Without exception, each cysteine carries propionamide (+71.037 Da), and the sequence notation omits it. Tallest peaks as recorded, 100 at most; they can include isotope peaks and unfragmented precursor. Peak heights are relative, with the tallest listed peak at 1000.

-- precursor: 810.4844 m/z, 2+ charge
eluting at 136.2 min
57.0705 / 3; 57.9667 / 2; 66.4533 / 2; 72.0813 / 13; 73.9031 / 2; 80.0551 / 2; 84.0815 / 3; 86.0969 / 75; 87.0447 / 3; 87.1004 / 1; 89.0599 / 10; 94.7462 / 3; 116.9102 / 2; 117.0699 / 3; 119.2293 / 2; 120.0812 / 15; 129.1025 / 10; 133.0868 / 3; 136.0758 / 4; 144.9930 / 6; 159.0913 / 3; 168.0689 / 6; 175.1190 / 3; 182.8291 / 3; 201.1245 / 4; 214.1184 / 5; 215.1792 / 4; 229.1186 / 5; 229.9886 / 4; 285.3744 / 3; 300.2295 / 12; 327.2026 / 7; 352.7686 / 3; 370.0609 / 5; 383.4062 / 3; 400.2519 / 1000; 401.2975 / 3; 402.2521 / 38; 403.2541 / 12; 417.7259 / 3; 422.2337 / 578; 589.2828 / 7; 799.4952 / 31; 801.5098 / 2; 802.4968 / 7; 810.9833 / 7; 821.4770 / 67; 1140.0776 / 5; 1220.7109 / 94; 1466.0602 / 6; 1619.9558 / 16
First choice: ITGKPIKLTQVEHR, weak, 60%
Measured neutral mass: 1618.954 Da
Fragment annotation: 72.0813 imm. V; 84.0815 imm. K-NH3; 86.0969 imm. L/I; 87.1004 imm. L/I 13C; 175.1190 y1; 201.1245 int. VE-CO; 229.1186 int. VE; 400.2519 b4; 1220.7109 y10; 1619.9558 parent

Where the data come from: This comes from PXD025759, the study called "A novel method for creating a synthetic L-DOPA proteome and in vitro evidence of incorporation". The sample derives from Homo sapiens. The peptides result from digestion with trypsin. The instrument in this experiment was Q Exactive.